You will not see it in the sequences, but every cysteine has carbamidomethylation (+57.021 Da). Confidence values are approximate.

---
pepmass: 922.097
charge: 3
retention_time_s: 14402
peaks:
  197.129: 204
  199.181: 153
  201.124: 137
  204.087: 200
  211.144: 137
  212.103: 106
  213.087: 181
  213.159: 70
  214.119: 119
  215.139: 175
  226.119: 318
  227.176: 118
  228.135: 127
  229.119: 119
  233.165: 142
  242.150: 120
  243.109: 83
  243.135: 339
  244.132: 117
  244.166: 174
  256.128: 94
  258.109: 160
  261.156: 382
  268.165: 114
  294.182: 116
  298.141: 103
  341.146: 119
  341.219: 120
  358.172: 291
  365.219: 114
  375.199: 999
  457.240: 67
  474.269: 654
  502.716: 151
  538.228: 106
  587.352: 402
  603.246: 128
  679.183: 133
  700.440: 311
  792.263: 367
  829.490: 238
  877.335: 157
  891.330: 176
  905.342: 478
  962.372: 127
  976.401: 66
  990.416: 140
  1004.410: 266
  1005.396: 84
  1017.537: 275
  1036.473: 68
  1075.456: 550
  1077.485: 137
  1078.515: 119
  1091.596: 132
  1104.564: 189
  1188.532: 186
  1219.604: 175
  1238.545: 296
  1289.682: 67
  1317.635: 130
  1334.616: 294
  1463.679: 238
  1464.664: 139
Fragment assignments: 199.181: internal LL-CO | 201.124: internal DL-CO | 213.159: internal LV | 214.119: internal VN | 215.139: internal LE-CO | 227.176: internal LL | 229.119: internal DL | 243.135: internal LE | 244.132: y2-NH3 | 261.156: y2 | 294.182: y5++ | 358.172: y3-NH3 | 375.199: y3 | 457.240: y4-NH3 | 474.269: y4 | 587.352: y5 | 700.440: y6 | 792.263: b6 | 829.490: y7 | 905.342: b7 | 1004.410: b8 | 1017.537: y9 | 1075.456: b9 | 1104.564: y10 | 1188.532: b10 | 1219.604: y11 | 1334.616: y12 | 1463.679: y13
Top candidate: ICQDCDLVALLEDDSGMELLVNNK, high, 98%
Calculated monoisotopic mass: 2763.2765 Da; Explained intensity: 61%; Source protein: E3 ubiquitin-protein ligase UBR4 (UBR4, Q5T4S7); Location: 4390-4413

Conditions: Species: Homo sapiens. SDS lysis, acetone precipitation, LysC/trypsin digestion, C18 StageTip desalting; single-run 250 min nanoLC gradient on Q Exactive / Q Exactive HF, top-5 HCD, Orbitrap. Conditions of this sample: material: cell line; strain: OVSAHO. Digestion enzyme: trypsin. Fragmentation by HCD.